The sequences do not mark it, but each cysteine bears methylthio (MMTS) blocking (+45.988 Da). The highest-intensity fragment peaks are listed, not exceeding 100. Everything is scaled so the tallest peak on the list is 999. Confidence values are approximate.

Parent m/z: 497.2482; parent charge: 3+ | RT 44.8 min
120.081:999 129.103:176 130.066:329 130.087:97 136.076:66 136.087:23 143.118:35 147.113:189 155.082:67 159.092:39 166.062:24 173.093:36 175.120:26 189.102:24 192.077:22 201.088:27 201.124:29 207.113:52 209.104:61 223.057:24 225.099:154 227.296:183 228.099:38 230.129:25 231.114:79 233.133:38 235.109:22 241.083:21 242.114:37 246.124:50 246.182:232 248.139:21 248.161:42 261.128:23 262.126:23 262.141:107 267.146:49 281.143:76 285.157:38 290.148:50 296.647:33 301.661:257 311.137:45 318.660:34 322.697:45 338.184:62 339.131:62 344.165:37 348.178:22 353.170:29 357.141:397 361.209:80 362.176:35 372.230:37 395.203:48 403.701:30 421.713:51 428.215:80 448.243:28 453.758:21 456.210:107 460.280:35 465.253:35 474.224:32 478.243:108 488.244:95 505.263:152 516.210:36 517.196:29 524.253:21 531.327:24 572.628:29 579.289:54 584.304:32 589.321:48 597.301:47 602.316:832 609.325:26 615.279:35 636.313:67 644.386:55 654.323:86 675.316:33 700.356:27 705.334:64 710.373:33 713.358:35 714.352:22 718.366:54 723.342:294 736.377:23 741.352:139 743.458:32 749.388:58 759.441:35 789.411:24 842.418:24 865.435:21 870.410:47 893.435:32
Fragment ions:
120.081: F immonium
129.103: y1-H2O
130.087: y1-NH3
147.113: y1
155.082: internal PG
189.102: b4-H2O^2
201.124: internal SI
207.113: internal SF-CO
225.099: b2
235.109: internal SF
242.114: internal PGS
246.182: y2
290.148: b6-H2O^2
301.661: y6^2
318.660: b7-H2O^2
338.184: b3
357.141: internal PGSD
361.209: y3
362.176: b8-H2O^2
395.203: b4
448.243: y4
456.210: internal PGSDV
478.243: b5-H2O
505.263: y5
579.289: b6-H2O
584.304: y6-H2O
597.301: b6
602.316: y6
636.313: b7-H2O
654.323: b7
713.358: a8
723.342: b8-H2O
741.352: b8
749.388: y7
870.410: b9-H2O
893.435: y9
Putative IDs:
#1 HSIGTTGSFPGSDVK: 0.99
Mods: none
Intensity explained: 64%
Backbone bonds with an ion: 12 of 14
Neutral mass: 1488.723 Da

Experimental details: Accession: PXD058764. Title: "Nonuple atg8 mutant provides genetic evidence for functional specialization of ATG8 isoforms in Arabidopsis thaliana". This sample is of Arabidopsis thaliana origin. Experimental condition: strain: Col-0; material: seedlings, 7-day-old; extract: streptavidin pull-down of biotinylated proteins, on-bead trypsin digest. The enzyme used for digestion was trypsin. Instrument = Orbitrap Exploris 480; fragmentation = HCD.